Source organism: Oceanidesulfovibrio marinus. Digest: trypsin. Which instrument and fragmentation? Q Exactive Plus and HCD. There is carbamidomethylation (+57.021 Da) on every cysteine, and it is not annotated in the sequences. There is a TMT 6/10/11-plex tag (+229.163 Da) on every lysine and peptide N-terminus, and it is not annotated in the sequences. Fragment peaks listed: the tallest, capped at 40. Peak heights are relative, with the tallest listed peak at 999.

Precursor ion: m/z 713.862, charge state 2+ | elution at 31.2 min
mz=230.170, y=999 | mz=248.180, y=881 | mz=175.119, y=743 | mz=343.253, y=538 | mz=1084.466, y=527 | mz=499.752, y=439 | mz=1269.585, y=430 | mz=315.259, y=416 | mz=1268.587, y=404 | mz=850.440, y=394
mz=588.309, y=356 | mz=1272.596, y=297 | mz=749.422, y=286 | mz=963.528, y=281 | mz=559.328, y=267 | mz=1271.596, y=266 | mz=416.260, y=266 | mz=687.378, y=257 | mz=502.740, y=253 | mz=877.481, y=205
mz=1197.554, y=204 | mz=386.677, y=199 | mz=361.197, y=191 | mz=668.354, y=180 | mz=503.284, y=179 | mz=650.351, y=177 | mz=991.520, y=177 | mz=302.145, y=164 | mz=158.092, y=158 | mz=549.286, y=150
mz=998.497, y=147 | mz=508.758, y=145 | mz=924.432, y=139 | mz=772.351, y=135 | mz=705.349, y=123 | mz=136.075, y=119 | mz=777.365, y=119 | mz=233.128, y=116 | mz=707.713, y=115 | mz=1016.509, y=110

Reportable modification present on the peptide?
No, there is none to report.

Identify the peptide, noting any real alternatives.
1) ICFVQCAGSR, 99%

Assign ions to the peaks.
- y1-NH3, 158.092
- y1, 175.119
- tag ion, 230.170
- y3-NH3, 302.145
- a1, 315.259
- b1, 343.253
- b2, 503.284
- b3, 650.351
- p-NH3++, 705.349
- b4, 749.422
- y7, 777.365
- b5, 877.481
- y8, 924.432
- y9, 1084.466

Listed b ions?
b1, b2, b3, b4 and b5.

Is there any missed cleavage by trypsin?
None.